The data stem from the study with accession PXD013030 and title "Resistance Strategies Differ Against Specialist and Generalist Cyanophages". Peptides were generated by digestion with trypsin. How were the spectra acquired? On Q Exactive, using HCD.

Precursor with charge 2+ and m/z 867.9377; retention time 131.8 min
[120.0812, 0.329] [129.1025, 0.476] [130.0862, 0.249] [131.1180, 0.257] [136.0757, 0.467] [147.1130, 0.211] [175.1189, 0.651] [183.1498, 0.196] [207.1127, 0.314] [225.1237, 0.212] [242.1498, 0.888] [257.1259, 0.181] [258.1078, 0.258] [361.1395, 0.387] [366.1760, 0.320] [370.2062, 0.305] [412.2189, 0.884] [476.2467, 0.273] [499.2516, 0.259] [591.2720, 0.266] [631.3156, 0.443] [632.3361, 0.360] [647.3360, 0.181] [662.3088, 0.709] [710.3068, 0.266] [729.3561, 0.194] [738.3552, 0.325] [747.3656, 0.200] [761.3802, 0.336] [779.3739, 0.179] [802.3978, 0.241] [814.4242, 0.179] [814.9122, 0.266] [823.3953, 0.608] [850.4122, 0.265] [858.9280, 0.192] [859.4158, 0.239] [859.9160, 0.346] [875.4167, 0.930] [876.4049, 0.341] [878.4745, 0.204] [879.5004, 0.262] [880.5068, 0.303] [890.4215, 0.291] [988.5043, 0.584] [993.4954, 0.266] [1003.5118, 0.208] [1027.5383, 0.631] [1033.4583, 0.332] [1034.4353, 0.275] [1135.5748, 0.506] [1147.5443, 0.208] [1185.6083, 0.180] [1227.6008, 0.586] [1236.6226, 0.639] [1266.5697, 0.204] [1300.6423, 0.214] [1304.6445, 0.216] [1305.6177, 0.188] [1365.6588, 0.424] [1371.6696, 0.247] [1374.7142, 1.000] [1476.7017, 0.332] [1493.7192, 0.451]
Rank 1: IQQETFLNVADNSGAK [0.99]
PTMs: none | Chemical formula: C74H119N21O27 | Theoretical neutral mass: 1733.8584 Da | Explained intensity: 46% | Bonds covered: 11 of 15 | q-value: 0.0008
Peak labels:
- y9, 875.4167
- b2, 242.1498
- y7, 662.3088
- y12, 1236.6226
- y10, 988.5043
- y11, 1135.5748
- y1-H2O, 129.1025
- y14, 1493.7192
- y13, 1365.6588
- parent-NH3(2+)+i, 859.9160
- y8, 761.3802
- y14-NH3, 1476.7017
- imm F, 120.0812
- y14-H2O(2+), 738.3552
- b3, 370.2062
- y5, 476.2467
- y6, 591.2720
- b4, 499.2516
- QE internal, 258.1078
- y1-NH3, 130.0862
- y15-H2O(2+), 802.3978
- parent-NH3(2+), 859.4158
- b2-NH3, 225.1237
- y1, 147.1130
- b6, 747.3656
- b6-H2O, 729.3561
- parent-H2O(2+), 858.9280
- QQ internal, 257.1259